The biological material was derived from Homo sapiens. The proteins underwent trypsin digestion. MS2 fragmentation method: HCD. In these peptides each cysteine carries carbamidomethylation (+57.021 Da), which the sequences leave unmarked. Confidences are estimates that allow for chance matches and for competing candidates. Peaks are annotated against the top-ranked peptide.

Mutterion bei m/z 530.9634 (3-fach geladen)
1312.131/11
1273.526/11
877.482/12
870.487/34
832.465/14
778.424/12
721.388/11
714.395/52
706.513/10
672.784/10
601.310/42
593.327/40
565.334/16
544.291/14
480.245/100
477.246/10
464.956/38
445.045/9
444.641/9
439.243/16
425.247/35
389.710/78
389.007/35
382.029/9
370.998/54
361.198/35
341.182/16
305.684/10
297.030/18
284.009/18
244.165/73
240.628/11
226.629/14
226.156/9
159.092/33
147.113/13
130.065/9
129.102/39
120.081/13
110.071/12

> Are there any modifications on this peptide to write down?
No, none to report.

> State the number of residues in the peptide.
Its length is 13 residues.

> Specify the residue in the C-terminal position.
K, that is, lysine.

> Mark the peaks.
147.113 y1, 244.165 y2, 544.291 y4, 601.310 y5, 714.395 y6, 870.487 y8, 480.245 b3, 240.628 b3++, 593.327 b4, 721.388 b5, 361.198 b5++, 778.424 b6, 389.710 b6++, 877.482 b7, 439.243 b7++, 129.102 y1-H2O, 226.156 y2-H2O, 341.182 y3-NH3, 565.334 a4, 110.071 imm. H, 159.092 imm. W

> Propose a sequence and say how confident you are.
{"RWHLQGVLGWNPK": "fairly confident"}